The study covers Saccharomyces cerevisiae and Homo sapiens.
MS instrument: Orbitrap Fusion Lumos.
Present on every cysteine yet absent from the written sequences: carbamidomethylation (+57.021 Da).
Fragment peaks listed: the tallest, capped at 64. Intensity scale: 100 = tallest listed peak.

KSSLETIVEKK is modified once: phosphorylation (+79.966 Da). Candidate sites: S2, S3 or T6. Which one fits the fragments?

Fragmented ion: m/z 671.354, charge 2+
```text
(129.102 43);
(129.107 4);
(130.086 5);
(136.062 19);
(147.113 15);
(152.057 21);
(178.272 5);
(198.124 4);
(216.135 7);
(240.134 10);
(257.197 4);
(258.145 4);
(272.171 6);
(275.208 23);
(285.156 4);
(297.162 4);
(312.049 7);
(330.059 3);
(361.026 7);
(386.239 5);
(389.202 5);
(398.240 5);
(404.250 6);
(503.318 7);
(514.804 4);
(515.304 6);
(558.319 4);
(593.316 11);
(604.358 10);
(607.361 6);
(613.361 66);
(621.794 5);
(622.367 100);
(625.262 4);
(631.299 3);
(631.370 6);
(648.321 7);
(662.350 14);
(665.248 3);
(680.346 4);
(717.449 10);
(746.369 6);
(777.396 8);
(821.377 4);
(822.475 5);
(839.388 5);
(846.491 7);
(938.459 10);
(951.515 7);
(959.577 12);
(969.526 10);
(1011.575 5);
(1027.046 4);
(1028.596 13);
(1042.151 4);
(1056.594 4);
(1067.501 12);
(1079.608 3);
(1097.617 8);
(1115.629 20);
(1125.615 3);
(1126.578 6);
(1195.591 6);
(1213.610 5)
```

The assignment to S3 agrees with b2 at 216.135 and y9 at 1126.578, while the assignment to S2 does not. Ion evidence (y6 at 717.449, y7 at 846.491 and y8 at 959.577) fits S3, not T6. The modification lies on S3, hence KSS[Phospho]LETIVEKK.

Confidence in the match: 0.99
Annotated peaks:
147.113	y1
275.208	y2
404.250	y3
503.318	y4
717.449	y6
846.491	y7
959.577	y8
1126.578	y9
1213.610	y10
216.135	b2
625.262	b5
839.388	b7
938.459	b8
1067.501	b9
1195.591	b10
129.102	y1-H2O
130.086	y1-NH3
257.197	y2-H2O
386.239	y3-H2O
1028.596	y9-H3PO4
514.804	y9-H3PO4(2+)
1115.629	y10-H3PO4
558.319	y10-H3PO4(2+)
198.124	b2-H2O
285.156	b3-H3PO4
398.240	b4-H3PO4
821.377	b7-H2O
969.526	b9-H3PO4
1097.617	b10-H3PO4
622.367	precursor-H3PO4(2+)
662.350	precursor-H2O(2+)
240.134	internal EK-H2O
258.145	internal EK